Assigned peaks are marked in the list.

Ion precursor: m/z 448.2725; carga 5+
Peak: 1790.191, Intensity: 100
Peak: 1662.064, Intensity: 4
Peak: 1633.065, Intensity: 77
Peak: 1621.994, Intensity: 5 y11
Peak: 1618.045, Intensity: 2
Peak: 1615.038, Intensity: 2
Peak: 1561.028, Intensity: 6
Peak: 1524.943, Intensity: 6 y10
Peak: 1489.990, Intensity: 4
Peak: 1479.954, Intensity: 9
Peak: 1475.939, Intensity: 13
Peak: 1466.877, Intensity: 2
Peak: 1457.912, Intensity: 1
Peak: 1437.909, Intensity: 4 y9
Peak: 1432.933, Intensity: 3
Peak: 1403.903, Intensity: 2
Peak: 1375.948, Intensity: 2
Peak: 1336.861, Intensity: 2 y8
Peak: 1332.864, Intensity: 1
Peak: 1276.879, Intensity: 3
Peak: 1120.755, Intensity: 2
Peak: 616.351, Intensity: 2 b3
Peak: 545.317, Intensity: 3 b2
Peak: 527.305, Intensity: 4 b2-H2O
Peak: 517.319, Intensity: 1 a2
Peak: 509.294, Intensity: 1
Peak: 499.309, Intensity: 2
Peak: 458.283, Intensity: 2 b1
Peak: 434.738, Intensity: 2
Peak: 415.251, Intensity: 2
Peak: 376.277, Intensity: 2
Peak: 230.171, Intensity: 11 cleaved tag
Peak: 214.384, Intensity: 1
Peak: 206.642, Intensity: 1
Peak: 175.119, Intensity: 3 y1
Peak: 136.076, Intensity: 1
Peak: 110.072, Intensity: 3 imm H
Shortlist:
1) [+229.1629]-K[+100.0160]SAPSTGGVK[+229.1629]K[+229.1629]PHR [40%]
2) other [60%]

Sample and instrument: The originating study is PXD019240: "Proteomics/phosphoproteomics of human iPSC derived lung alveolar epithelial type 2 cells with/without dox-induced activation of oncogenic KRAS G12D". The sample is from Homo sapiens. Recorded for this sample: strain: iPSC line with NKX2-1 GFP and SFTPC tdTomato reporters; material: iPSC-derived alveolar epithelial type 2 cells; genotype: doxycycline-inducible KRAS G12D in AAVS1; extract: whole proteome; tmt mix: doxycycline vs vehicle. Proteolysis: trypsin. Acquisition instrument: Q Exactive HF-X. Charge deconvolution was applied to those fragments whose charge was readable.